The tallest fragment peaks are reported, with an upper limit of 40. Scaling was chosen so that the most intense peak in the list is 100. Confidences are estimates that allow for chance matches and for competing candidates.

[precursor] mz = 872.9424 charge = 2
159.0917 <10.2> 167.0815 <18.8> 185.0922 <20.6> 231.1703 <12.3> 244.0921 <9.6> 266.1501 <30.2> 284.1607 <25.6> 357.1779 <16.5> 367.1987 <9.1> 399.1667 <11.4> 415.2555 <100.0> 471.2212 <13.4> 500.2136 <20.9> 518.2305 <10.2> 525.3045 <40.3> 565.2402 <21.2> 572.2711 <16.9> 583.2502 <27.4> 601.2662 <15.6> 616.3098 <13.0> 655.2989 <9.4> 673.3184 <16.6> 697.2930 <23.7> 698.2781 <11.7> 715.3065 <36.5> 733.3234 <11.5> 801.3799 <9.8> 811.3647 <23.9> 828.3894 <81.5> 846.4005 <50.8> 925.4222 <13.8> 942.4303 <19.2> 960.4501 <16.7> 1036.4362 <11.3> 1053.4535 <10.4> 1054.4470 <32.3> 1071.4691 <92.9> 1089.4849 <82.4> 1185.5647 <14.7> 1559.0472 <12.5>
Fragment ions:
ion	m/z
y2 +VL	231.17
y4 +PS	415.26
b4	518.23
b6 +TN	733.32
b7 +I	846.40
b8 +N	960.45
b9 +E	1089.48
y5-H2O	525.30
b3-H2O	399.17
b4-H2O	500.21
b5-H2O	601.27
b6-H2O	715.31
b7-H2O	828.39
b8-H2O	942.43
b9-H2O	1071.47
internal-PS-H2O	167.08
internal-PS	185.09
internal-NE	244.09
internal-PSV-H2O	266.15
internal-PSV	284.16
internal-INE	357.18
internal-NINE	471.22
imm. W	159.09
Call: ETWTTNINEIQPSVL [0.99]
Molecular formula: C77H121N19O27 | Calculated monoisotopic mass: 1743.8679 Da | Mass error: +1.3 ppm | Matched intensity: 73% | Bonds covered: 7 of 14 | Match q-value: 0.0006 | From protein: Prothrombin (F2, P19221) | Position in protein: 506-520 | Protein's organism: Mus musculus | Termini: one end was not made by the enzyme | Residues whose order the peaks leave open: E1-T4, T5-N6, I10-Q11, P12-S13, V14-L15

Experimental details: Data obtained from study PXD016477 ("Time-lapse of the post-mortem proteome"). The sample was sourced from Mus musculus. This study follows the proteome of the mouse mandible (dentary) through post-mortem time to see which cellular pathways persist or change after death. Dentaries from adult male mice kept at 21 °C after death were collected at 1, 3, 6, 24, 96, 168 and 720 h post-mortem, with three or four dentaries per time point, and compared by label-free spectral counting. Experimental condition: strain: CBB6F1; material: mandible (dentary); genotype: wild type; treatment: post-mortem at 21 °C; time: 24 h post-mortem. The protease used was trypsin. Source instrument: Q Exactive.